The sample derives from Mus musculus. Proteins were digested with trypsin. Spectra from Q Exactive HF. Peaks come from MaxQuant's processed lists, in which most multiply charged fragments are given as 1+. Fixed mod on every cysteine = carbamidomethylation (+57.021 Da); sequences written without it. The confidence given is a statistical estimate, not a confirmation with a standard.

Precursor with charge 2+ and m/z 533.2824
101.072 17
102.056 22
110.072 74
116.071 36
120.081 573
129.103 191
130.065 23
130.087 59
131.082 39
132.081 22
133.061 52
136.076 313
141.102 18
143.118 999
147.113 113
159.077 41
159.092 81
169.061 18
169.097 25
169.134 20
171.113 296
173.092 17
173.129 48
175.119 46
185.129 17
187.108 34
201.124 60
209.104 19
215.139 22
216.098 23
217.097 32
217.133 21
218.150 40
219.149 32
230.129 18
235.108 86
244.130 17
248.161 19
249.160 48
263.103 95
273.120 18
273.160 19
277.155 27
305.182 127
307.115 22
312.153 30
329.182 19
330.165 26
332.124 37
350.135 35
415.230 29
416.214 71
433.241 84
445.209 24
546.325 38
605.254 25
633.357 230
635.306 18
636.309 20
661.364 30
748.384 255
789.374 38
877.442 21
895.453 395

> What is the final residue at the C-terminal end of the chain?
Lysine, K.

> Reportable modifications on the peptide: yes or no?
No reportable modification.

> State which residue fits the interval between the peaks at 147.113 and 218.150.
The gap amounts to 71.037; the matching residue is alanine (A) at residue mass 71.037.

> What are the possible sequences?
AVFDSIQSAK
Posterior probability: 99%

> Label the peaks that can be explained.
{"y1": 147.113, "y2": 218.150, "y3": 305.182, "y4": 433.241, "y5": 546.325, "y6": 633.357, "y7": 748.384, "y8": 895.453, "b2": 171.113, "y1-H2O": 129.103, "y1-NH3": 130.087, "y2-NH3": 201.124, "y4-H2O": 415.230, "y4-NH3": 416.214, "y8-H2O": 877.442, "a2": 143.118, "int(SA-CO)": 131.082, "int(SA)": 159.077, "int(QS)": 216.098, "int(FD-CO)": 235.108, "int(FD)": 263.103, "int(SIQ)": 329.182, "int(FDS-H2O)": 332.124, "int(FDS)": 350.135, "imm. Q": 101.072, "imm. F": 120.081}